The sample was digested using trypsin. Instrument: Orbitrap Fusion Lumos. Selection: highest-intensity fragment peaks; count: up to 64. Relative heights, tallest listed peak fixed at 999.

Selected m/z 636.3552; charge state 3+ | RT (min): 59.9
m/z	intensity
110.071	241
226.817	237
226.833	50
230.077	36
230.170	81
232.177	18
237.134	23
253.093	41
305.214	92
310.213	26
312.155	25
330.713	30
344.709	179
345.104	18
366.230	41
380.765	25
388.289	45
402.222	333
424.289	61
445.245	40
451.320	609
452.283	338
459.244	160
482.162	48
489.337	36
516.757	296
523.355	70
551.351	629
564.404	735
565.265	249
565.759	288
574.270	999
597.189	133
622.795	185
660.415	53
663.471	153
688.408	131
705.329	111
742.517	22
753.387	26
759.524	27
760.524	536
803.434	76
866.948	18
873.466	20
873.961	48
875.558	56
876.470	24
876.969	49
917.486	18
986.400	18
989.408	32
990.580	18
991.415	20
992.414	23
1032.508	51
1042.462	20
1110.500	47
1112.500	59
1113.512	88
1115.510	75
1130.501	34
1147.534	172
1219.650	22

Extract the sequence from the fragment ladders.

The precursor is at m/z 636.3552, its charge is 3+, and its neutral mass is 1906.044 Da.

From a start of water plus a proton (19.018), the y ions read from the C-terminal end:
y1 451.320: +432.302 = K(+304.21)
y2 564.404: +113.084 = L/I
y3 663.471: +99.067 = V
y4 760.524: +97.053 = P
y5 875.558: +115.034 = D
y6 990.580: +115.022 = D
y8 1219.650: +229.070 = a gap, perhaps D + N
Intact peptide (MH+) less the final y ion: 687.40 = a gap, left open

Start at 1.007 (a proton) and follow the b series from the N-terminus:
b1 452.283: +451.276 = F with the terminal +304.21
b2 551.351: +99.068 = V
b3 688.408: +137.057 = H
b4 803.434: +115.026 = D
b5 917.486: +114.052 = N
b6 1032.508: +115.022 = D
b7 1147.534: +115.026 = D

The match is (+304.21)-FVHDNDDPVLK(+304.21) (calculated mass 1906.045 Da). Telling L from I takes more than these masses.

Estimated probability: 99%
Peaks accounted for: 110.07 [imm(H)]; 230.08 [int DN]; 237.13 [int VH]; 253.09 [int HD]; 305.21 [intact tag]; 310.21 [int PVL]; 312.16 [int DPV]; 344.71 [b3^2]; 345.10 [int DND]; 380.77 [y4^2]; 402.22 [b4^2]; 424.29 [a1]; 451.32 [y1]; 452.28 [b1]; 459.24 [b5^2]; 482.16 [int HDND]; 516.76 [b6^2]; 523.36 [a2]; 551.35 [b2]; 564.40 [y2]; 565.27 [b7-H2O^2]; 565.76 [b7-NH3^2]; 574.27 [b7^2]; 622.80 [b8^2]; 660.42 [a3]; 663.47 [y3]; 688.41 [b3]; 742.52 [y4-H2O]; 760.52 [y4]; 803.43 [b4]; 875.56 [y5]; 917.49 [b5]; 990.58 [y6]; 1032.51 [b6]; 1130.50 [b7-NH3]; 1147.53 [b7]; 1219.65 [y8]